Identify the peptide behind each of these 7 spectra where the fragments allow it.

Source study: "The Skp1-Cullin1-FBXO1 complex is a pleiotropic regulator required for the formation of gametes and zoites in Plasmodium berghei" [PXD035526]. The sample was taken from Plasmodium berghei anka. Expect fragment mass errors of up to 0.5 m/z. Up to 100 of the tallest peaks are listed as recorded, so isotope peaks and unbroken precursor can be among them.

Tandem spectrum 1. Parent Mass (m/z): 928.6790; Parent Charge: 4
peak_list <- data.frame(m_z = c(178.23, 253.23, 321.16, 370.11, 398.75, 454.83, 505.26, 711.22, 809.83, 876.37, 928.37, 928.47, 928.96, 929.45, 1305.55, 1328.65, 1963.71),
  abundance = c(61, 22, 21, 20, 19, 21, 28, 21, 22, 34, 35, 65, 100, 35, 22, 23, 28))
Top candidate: unknown

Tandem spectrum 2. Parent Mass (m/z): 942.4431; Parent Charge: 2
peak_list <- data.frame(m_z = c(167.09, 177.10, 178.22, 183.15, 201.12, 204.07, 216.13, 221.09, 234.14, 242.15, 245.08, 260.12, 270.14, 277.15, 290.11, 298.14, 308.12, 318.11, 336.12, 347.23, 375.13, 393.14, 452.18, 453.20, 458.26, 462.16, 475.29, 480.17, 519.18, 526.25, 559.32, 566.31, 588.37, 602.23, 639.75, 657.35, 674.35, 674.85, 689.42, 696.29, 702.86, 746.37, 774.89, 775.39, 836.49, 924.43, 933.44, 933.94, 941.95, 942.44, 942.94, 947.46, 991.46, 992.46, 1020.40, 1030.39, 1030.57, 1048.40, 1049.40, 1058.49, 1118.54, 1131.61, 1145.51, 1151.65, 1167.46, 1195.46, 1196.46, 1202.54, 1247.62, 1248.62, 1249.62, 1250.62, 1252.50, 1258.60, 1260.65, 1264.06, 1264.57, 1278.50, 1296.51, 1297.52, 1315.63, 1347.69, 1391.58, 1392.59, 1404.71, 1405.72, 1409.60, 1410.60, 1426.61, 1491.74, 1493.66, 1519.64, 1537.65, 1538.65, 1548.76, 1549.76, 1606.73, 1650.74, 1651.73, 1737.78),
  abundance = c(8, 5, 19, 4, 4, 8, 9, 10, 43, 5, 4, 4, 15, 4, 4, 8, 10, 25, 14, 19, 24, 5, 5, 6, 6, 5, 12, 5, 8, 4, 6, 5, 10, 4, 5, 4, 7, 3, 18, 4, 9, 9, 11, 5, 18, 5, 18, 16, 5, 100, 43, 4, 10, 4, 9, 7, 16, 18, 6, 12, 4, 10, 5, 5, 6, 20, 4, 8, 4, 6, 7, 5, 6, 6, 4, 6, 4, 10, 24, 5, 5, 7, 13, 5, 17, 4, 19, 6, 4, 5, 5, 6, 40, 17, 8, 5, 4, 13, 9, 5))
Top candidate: S(ph)NNDQISDIDNIKISK
Certainty: probable, 95%
Residues whose order the peaks leave open: S1-N11
Marked peaks: [(234.14, "y(2)"), (1537.65, "b(13)"), (1296.51, "b(11)"), (1409.60, "b(12)"), (347.23, "y(3)"), (933.44, "prec-H2O 2+"), (1538.65, "b(13) 13C"), (1391.58, "b(12)-H2O"), (1650.74, "b(14)"), (475.29, "y(4)"), (1278.50, "b(11)-H2O"), (588.37, "y(5)"), (216.13, "y(2)-H2O"), (1651.73, "b(14) 13C"), (298.14, "b(3)-H3PO4"), (1519.64, "b(13)-H2O"), (1410.60, "b(12) 13C"), (458.26, "y(4)-NH3"), (1297.52, "b(11) 13C"), (1737.78, "b(15)")]

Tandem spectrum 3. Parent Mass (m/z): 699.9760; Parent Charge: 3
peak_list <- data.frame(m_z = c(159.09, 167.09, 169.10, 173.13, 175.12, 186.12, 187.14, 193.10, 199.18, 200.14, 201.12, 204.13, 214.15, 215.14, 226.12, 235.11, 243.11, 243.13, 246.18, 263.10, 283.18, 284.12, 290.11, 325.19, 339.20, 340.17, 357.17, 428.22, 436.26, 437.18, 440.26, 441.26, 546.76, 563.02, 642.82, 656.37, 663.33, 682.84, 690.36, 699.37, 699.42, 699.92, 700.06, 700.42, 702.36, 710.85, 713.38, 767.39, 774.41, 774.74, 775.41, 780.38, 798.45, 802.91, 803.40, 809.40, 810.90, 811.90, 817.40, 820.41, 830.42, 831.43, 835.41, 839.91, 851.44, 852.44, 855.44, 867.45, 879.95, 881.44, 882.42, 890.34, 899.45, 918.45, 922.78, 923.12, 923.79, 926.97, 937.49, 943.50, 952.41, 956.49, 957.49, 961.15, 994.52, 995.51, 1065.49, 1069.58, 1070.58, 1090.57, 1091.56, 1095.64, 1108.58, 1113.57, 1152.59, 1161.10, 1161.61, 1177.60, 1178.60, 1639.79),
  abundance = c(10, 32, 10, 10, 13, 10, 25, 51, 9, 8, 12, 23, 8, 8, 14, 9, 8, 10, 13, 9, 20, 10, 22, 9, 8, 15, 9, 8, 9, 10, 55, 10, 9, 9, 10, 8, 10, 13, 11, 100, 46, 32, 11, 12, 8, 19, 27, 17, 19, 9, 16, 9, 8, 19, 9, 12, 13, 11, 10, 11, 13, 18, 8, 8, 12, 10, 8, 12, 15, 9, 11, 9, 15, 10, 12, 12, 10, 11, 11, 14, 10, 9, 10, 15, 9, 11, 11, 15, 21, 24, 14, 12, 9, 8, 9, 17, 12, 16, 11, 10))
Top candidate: LSS(ph)IYGNNYKSLNNC(cam)N(deam)R
Certainty: outside chance, 20%
Competing matches: LSS(ph)IYGNNYKSLN(deam)NC(cam)NR (outside chance, 20%); LSSIYGNNYKS(ph)LNNC(cam)N(deam)R (outside chance, 15%); LSS(ph)IYGNNYKSLNNC(cam)NR picked at isotope +1 (outside chance, 10%)
Marked peaks (first sequence): [(290.11, "y(2)"), (710.85, "b(12) 2+"), (831.43, "b(8)-H3PO4"), (340.17, "a(3)"), (175.12, "y(1)"), (809.40, "y(13) 2+"), (201.12, "b(2)"), (173.13, "a(2)"), (994.52, "b(9)-H3PO4"), (546.76, "b(9) 2+")]

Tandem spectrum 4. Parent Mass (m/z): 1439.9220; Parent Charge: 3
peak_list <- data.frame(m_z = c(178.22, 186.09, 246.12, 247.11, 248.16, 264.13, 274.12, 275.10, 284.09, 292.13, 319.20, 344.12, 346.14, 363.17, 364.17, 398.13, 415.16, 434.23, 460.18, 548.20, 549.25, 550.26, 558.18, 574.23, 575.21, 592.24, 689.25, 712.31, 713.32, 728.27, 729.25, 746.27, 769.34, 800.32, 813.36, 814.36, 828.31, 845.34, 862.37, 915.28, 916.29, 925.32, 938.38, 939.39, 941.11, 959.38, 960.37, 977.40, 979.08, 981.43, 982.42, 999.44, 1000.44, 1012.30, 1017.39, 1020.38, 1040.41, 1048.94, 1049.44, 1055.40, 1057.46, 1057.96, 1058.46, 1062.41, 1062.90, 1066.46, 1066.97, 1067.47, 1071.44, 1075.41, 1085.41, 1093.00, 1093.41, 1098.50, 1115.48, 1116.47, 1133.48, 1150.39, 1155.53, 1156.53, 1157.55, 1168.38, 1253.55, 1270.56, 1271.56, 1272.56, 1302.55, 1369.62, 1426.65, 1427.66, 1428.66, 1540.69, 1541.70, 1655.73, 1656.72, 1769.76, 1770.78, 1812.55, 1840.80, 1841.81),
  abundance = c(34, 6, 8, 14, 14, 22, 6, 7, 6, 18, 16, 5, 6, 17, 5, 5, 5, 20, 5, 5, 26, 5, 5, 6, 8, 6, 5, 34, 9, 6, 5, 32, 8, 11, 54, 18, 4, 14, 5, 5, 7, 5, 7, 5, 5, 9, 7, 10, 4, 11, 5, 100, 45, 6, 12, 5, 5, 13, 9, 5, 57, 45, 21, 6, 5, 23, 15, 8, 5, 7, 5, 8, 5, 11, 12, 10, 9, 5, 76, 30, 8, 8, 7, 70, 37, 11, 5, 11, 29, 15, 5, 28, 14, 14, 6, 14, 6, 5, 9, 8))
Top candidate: no confident match

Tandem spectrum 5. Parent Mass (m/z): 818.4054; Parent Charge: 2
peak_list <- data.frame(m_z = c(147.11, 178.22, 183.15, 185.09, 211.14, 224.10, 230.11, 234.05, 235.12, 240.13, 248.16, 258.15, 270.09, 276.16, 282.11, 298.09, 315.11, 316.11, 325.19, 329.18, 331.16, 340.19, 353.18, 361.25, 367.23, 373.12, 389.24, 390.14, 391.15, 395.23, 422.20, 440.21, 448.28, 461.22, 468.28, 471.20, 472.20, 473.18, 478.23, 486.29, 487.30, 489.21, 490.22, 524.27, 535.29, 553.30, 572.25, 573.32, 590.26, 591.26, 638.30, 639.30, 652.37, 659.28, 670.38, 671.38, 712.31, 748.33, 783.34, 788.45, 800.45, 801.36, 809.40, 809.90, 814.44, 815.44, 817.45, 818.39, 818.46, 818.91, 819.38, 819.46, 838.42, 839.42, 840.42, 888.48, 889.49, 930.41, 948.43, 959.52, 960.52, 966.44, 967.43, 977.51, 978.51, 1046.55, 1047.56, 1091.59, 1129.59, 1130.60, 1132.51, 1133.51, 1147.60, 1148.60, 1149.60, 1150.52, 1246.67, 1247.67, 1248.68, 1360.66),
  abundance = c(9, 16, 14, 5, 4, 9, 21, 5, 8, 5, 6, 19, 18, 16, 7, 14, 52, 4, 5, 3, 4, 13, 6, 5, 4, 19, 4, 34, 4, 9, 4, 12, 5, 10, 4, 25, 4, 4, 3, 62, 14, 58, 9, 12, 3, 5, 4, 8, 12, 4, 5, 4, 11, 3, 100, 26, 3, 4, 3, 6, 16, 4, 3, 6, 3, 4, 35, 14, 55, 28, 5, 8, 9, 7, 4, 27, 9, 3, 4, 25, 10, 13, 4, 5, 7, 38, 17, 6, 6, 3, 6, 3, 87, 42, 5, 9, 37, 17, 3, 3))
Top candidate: IYVITSSSN(deam)S(ph)IKDK
Certainty: favoured, 80%
Competing matches: IYVIT(ph)SSSN(deam)SIKDK (outside chance, 5%)
The fragments leave the site open.
Marked peaks (first sequence): [(670.38, "y(5)"), (1147.60, "y(10)"), (489.21, "b(4)"), (1148.60, "y(10) 13C"), (1046.55, "y(9)"), (1246.67, "b(11)"), (390.14, "y(3)"), (671.38, "y(5) 13C"), (959.52, "y(8)"), (1047.56, "y(9) 13C"), (1247.67, "b(11) 13C"), (966.44, "b(9)"), (652.37, "y(5)-H2O"), (960.52, "y(8) 13C"), (490.22, "b(4) 13C"), (147.11, "y(1)"), (1129.59, "y(10)-H2O"), (391.15, "y(3) 13C"), (967.43, "b(9) 13C")]

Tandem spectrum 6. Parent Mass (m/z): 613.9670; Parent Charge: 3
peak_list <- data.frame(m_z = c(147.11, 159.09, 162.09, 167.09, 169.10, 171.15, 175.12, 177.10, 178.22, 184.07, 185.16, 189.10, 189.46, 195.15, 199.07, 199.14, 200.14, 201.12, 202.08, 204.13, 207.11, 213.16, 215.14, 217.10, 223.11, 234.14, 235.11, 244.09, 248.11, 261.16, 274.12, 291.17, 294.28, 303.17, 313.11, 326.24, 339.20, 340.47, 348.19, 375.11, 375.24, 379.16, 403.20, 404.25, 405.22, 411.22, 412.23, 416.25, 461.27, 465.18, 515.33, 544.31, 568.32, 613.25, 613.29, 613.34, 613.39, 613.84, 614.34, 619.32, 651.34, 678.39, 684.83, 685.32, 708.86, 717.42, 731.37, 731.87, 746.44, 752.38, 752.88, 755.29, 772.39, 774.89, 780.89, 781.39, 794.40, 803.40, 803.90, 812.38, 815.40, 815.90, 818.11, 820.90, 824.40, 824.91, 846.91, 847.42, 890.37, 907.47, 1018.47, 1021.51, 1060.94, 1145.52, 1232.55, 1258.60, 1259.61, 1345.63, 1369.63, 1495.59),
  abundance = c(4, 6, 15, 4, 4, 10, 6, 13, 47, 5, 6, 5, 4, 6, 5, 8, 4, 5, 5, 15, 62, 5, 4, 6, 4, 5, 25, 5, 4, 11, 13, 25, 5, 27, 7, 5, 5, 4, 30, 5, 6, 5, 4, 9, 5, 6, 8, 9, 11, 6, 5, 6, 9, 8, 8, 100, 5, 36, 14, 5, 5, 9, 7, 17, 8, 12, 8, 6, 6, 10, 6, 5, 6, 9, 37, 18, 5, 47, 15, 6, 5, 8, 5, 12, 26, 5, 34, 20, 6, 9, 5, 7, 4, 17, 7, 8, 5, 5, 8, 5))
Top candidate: none found

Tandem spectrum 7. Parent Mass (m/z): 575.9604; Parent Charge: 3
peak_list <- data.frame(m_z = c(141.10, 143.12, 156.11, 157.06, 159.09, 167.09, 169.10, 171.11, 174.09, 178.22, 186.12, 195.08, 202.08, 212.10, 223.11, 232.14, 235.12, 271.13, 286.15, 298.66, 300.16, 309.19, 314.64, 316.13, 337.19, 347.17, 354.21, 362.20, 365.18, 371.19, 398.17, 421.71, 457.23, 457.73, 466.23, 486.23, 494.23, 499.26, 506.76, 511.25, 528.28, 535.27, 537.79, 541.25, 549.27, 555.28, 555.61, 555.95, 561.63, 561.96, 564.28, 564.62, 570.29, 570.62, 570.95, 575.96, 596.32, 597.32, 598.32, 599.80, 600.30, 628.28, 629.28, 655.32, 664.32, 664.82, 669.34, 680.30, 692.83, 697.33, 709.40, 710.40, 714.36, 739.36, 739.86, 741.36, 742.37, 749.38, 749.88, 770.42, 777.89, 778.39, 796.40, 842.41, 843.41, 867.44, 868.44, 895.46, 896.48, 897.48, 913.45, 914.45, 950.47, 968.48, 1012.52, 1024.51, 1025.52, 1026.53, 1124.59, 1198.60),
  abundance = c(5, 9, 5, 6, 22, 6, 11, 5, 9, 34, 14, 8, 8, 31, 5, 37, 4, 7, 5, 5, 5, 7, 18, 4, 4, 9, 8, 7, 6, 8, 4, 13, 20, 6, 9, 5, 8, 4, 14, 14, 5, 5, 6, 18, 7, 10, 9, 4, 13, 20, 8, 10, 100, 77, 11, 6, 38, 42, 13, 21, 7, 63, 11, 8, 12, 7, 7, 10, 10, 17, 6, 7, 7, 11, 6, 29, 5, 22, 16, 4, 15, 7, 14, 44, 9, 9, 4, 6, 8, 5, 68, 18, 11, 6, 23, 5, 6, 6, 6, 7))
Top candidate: not identified